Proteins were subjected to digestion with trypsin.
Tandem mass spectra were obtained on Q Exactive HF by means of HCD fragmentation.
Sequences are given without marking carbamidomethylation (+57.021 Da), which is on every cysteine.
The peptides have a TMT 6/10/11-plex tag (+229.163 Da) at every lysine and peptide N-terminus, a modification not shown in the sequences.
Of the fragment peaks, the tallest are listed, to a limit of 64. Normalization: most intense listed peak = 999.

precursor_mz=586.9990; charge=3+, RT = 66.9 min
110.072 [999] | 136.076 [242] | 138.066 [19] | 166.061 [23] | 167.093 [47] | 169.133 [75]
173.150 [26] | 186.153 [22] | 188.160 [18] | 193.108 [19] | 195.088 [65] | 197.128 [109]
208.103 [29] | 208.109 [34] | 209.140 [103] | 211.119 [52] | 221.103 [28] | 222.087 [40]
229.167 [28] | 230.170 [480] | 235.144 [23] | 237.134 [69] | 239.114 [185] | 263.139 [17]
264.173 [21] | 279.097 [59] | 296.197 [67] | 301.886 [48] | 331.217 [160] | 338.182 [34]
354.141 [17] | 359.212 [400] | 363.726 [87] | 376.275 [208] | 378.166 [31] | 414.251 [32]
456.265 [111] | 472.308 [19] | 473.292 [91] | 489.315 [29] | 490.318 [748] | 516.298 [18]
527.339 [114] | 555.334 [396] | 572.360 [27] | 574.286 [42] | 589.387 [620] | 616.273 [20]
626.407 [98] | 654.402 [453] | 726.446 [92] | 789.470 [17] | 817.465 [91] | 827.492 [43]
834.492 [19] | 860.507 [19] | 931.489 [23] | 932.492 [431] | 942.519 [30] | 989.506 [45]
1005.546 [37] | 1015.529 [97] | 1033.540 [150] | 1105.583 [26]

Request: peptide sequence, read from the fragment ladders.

Precursor at m/z 586.9990 and 3+, hence neutral mass 1757.975 Da.

y series | from C-terminus | start H2O + H+ (19.018):
y1 376.275: +357.257 = K(+229.16)
y2 490.318: +114.043 = N
y3 589.387: +99.069 = V
y4 726.446: +137.059 = H
y5 827.492: +101.046 = T
y6 942.519: +115.027 = D
y7 1105.583: +163.064 = Y
Beyond the last y ion, up to the whole peptide (MH+): 653.40 = a stretch of undetermined residues

b series, N-terminal end first, starting from the mass of a proton (1.007):
b1 359.212: +358.205 = E with the terminal +229.16
b2 456.265: +97.053 = P
b3 555.334: +99.069 = V
b4 654.402: +99.068 = V
b5 817.465: +163.063 = Y
b6 932.492: +115.027 = D
b7 1033.540: +101.048 = T

Peptide matched to the spectrum: EPVVYDTHVNK, computed mass 1757.972 Da.

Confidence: 99%
Ions assigned: 110.072 is immonium H | 136.076 is immonium Y | 169.133 is int. PV-CO | 197.128 is int. PV | 209.140 is int. HV-CO | 211.119 is int. TH-CO | 221.103 is int. TH-H2O | 230.170 is cleaved tag | 235.144 is int. VY-CO | 237.134 is int. HV | 239.114 is int. TH | 263.139 is int. VY | 279.097 is int. YD | 296.197 is int. PVV | 331.217 is a1 | 338.182 is int. THV | 354.141 is int. DTH | 359.212 is b1 | 363.726 is y4^2+ | 376.275 is y1 | 378.166 is int. VYD | 414.251 is y5^2+ | 456.265 is b2 | 472.308 is y2-H2O | 473.292 is y2-NH3 | 490.318 is y2 | 527.339 is a3 | 555.334 is b3 | 572.360 is y3-NH3 | 574.286 is int. PVVYD | 589.387 is y3 | 626.407 is a4 | 654.402 is b4 | 726.446 is y4 | 789.470 is a5 | 817.465 is b5 | 827.492 is y5 | 932.492 is b6 | 942.519 is y6 | 1005.546 is a7 | 1015.529 is b7-H2O | 1033.540 is b7 | 1105.583 is y7